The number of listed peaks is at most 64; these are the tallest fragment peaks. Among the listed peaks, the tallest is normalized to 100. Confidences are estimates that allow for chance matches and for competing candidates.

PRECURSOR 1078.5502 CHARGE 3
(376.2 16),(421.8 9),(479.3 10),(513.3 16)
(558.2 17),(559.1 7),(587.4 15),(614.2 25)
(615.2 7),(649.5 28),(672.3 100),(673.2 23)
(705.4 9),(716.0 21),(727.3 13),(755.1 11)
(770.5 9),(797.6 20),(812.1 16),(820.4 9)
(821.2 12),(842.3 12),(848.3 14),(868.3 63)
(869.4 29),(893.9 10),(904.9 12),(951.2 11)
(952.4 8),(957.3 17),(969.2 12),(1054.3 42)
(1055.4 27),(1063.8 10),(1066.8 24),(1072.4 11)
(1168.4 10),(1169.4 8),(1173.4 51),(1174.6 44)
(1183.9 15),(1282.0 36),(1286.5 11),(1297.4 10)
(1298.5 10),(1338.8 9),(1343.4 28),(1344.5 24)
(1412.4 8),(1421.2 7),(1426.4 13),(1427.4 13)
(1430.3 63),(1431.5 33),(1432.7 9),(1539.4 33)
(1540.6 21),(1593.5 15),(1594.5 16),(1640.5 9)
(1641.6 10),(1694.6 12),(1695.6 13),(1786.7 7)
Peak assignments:
b4	672.3
b6	868.3
y11	1430.3
y8	1173.4
y8+i	1174.6
b7	1054.3
y20^2	1282.0
y11+i	1431.5
b11	1539.4
b6+i	869.4
y10	1343.4
b7+i	1055.4
y3	614.2
y10+i	1344.5
b4+i	673.2
y11^2	716.0
y12^2	797.6
y6	957.3
b3	558.2
y2	513.3
y1	376.2
y12+i	1594.5
y12	1593.5
y18^2	1183.9
y8^2	587.4
y13^2	848.3
b10	1426.4
y13+i	1695.6
b10+i	1427.4
y4	727.3
y14^2	904.9
b12^2	821.2
y13	1694.6
y15^2	969.2
y5	842.3
y9	1286.5
b8	1168.4
y6^2	479.3
b9	1297.4
b12+i	1641.6
b12	1640.5
y5^2	421.8
y21^2	1338.8
b8+i	1169.4
y11-H2O	1412.4
y3+i	615.2
b3+i	559.1
b13-NH3	1786.7
Leading candidate: [TMT6plex]-NTLNPVWNEELTYSGITDDDITHK[TMT6plex]
Confidence: 99%
PTMs: a TMT 6/10/11-plex tag on the N-terminus and a TMT 6/10/11-plex tag on K24
Chemical formula: C137[13C]8H223N33[15N]2O48
Bond coverage: 19 of 23
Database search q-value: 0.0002
Protein match: Double C2-like domain-containing protein alpha (Doc2a, Q7TNF0)
Protein positions: 155-178
Taxon: Mus musculus
Measured neutral mass: 3232.629 Da
Residues the ladder does not order: N1-L3, P5-V6, T17-D18

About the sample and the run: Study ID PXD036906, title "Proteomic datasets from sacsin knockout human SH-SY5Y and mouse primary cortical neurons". The analysed material came from Mus musculus. The proteins were cleaved with trypsin. Tandem mass spectra were obtained by CID. MS2 resolution: low (0.5 m/z tolerance).